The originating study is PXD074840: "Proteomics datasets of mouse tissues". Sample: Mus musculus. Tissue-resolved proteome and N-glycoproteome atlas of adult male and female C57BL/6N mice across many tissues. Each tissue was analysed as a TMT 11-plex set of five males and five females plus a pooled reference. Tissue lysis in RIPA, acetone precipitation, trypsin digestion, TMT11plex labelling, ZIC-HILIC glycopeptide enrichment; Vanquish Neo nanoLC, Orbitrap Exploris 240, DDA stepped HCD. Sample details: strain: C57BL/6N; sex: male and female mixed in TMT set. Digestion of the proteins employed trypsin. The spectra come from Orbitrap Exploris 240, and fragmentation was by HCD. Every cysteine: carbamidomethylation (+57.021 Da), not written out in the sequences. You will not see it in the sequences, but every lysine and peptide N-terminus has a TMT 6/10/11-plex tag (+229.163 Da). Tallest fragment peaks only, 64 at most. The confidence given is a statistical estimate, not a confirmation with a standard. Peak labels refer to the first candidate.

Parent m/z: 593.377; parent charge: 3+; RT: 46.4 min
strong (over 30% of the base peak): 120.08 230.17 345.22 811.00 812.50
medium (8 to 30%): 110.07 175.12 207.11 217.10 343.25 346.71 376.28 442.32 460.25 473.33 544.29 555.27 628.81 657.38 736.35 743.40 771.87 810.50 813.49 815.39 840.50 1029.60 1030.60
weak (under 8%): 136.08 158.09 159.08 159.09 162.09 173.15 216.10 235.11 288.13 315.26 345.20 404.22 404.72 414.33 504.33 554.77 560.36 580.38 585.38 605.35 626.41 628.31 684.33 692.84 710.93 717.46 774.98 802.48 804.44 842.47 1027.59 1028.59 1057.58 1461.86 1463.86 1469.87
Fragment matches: 120.08 is F immonium, 230.17 is intact tag, 345.20 is b1, 376.28 is y1, 460.25 is int. AQLF, 544.29 is b3, 657.38 is b4, 717.46 is y8++, 804.44 is b5
Likeliest peptide: DAQLFIQKK - 98%
Molecular formula: C74[13C]12H143N16[15N]3O20
Theoretical neutral mass: 1777.1070 Da
Intensity explained: 29%
Bond coverage: 5 of 8
Precursor neutral mass: 1777.109 Da
Order not shown by the fragments: A2-Q3, I6-K8